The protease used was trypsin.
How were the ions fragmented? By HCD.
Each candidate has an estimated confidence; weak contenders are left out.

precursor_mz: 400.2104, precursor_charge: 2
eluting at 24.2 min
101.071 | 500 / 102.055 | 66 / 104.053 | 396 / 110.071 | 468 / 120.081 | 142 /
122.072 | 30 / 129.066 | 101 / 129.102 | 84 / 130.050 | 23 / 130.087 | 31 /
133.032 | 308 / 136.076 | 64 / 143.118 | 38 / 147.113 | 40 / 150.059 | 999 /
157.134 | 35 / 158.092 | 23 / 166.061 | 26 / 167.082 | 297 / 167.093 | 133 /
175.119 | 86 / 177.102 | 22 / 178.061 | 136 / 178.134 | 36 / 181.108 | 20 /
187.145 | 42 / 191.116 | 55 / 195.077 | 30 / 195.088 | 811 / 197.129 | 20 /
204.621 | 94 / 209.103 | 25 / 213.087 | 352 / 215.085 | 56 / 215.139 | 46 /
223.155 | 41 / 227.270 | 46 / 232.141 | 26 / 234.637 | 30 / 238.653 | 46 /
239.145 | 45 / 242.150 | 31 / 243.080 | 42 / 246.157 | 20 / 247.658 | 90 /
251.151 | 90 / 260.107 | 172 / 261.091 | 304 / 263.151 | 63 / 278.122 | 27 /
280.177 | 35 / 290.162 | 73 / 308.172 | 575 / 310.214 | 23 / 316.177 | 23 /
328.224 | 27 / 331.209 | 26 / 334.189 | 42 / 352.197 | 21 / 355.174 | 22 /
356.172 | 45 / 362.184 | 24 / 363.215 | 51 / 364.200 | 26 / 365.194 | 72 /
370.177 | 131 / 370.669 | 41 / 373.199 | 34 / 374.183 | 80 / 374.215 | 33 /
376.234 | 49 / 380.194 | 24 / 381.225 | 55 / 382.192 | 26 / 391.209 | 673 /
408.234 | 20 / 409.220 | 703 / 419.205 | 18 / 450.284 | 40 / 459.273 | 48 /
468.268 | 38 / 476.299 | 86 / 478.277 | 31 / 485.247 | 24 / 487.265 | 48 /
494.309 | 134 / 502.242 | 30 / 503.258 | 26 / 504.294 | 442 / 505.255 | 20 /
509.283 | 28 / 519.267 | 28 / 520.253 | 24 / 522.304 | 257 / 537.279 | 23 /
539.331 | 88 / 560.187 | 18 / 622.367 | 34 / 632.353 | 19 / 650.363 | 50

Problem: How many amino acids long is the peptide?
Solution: It has 7 residues.

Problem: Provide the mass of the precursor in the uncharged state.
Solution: That works out to 798.406 Da: (m/z − 1.00728) × 2.

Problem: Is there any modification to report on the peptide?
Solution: Nope.

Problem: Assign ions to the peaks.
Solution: y1 +M at 150.059, b2 +GH at 195.088, b3 +L at 308.172, b4 +T at 409.220, b5 +L at 522.304, b6 +Q at 650.363, y2-H2O at 260.107, y2-NH3 at 261.091, b3-H2O at 290.162, b5-H2O at 504.294, b6-H2O at 632.353, a2 at 167.093, a3 at 280.177, a4 at 381.225, a5 at 494.309, a6 at 622.367, precursor-H2O^2 at 391.209, internal-LT-CO at 187.145, internal-LT-H2O at 197.129, internal-LT at 215.139, internal-HL-CO at 223.155, internal-LQ at 242.150, internal-HL at 251.151, internal-LTL-H2O at 310.214, internal-LTL at 328.224, internal-HLT-H2O at 334.189, internal-HLT at 352.197, immonium Q at 101.071, immonium M at 104.053, immonium H at 110.071

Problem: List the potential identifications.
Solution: GHLTLQM (prob. 0.95)

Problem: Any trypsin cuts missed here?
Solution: Missed cleavages: none.

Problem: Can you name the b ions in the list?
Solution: b2, b3, b4, b5 and b6.